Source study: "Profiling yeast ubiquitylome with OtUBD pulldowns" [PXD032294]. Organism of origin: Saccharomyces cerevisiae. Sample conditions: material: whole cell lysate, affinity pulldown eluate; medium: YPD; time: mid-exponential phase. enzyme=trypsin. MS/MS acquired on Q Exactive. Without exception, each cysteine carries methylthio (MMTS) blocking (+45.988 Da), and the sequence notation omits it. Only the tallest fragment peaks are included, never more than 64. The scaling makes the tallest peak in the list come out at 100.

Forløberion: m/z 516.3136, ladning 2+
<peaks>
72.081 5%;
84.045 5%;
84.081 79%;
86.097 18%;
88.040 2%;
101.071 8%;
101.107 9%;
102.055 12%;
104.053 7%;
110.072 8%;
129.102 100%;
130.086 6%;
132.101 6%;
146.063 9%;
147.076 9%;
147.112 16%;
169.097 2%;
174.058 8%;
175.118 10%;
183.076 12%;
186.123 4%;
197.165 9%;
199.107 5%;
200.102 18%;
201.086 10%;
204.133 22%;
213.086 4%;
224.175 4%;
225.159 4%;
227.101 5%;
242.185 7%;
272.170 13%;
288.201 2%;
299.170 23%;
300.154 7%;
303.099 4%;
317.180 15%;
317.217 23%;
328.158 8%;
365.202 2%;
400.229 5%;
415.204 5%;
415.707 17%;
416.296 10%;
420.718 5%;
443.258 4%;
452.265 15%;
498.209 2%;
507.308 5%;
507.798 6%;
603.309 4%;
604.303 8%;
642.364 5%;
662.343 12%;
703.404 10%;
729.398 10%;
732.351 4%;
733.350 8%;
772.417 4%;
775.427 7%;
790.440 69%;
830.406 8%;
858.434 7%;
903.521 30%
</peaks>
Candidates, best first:
  KLSSAELRK (0.99)
Molecular formula: C44H82N14O14
Error: -0.8 ppm
Cleavages seen: 5 of 8
Order not fixed by the main ion series: S4-E6, L7-R8
Annotated peaks: Imm-E-H2O 84.045 | Imm-K-NH3 84.081 | Imm-L/I 86.097 | a1 101.107 | Imm-E 102.055 | y1-H2O 129.102 | y1-NH3 130.086 | y1 147.112 | b2-H2O 224.175 | b2-NH3 225.159 | b2 242.185 | b6-NH3++ 300.154 | y3 416.296 | b8++ 443.258 | y8++ 452.265 | precursor-H2O++ 507.308 | precursor-NH3++ 507.798 | y6 703.404 | y7 790.440 | y8 903.521